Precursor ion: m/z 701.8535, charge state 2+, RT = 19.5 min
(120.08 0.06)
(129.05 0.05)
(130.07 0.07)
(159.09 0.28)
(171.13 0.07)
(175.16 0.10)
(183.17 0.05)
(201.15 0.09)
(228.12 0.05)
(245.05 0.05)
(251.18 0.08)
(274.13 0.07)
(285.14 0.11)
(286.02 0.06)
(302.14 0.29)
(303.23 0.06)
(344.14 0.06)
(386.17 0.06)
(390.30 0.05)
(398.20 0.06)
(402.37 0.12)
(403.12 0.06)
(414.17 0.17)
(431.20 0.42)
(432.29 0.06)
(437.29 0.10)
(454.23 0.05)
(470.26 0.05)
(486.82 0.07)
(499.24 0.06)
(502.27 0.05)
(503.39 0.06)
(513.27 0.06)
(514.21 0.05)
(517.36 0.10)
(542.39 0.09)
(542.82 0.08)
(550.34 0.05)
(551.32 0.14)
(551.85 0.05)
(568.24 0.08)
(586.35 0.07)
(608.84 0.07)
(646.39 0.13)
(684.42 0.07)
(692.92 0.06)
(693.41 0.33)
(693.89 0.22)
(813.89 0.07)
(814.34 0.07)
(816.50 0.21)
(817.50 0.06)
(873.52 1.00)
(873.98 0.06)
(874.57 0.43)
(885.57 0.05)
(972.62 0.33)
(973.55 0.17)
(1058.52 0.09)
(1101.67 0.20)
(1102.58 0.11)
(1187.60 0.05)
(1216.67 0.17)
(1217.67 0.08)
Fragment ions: {"y1": 175.16, "a2": 274.13, "y2-H2O or b2-NH3": 285.14, "b2": 302.14, "y2": 303.23, "y3": 402.37, "b3-NH3": 414.17, "b3": 431.20, "b3 M+1": 432.29, "y8²⁺": 437.29, "y9²⁺": 486.82, "y4-H2O": 499.24, "a4": 502.27, "b4-NH3": 513.27, "y4": 517.36, "y10-H2O²⁺": 542.39, "y10²⁺": 551.32, "y11²⁺": 608.84, "y5": 646.39, "precursor-H2O²⁺": 692.92, "y7": 816.50, "y7 M+1": 817.50, "y8": 873.52, "y9": 972.62, "y9 M+1": 973.55, "y10": 1101.67, "y10 M+1": 1102.58, "y11": 1216.67, "y11 M+1": 1217.67}
Top candidate: WDEVGGLEDVKR
Confidence: 0.99
PTMs: none
Molecular formula: C61H95N17O21
Calculated monoisotopic mass: 1401.6888 Da
Matched intensity: 59%
Bonds covered: 10 of 11
Protein match: AAA family ATPase, CDC48 subfamily (Nmar_0101, A9A140)
Species: Nitrosopumilus maritimus
Observed mass: 1401.692 Da
Order not fixed by the main ion series: G6-L7

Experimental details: Species: Nitrosopumilus maritimus SCM1. The sample: strain: SCM1; material: whole cells; medium: trace metal clean medium with 1 mM ammonia. For digestion, trypsin was used. MS instrument: Orbitrap Fusion. Low-resolution MS/MS; allow 0.5 m/z on fragment masses.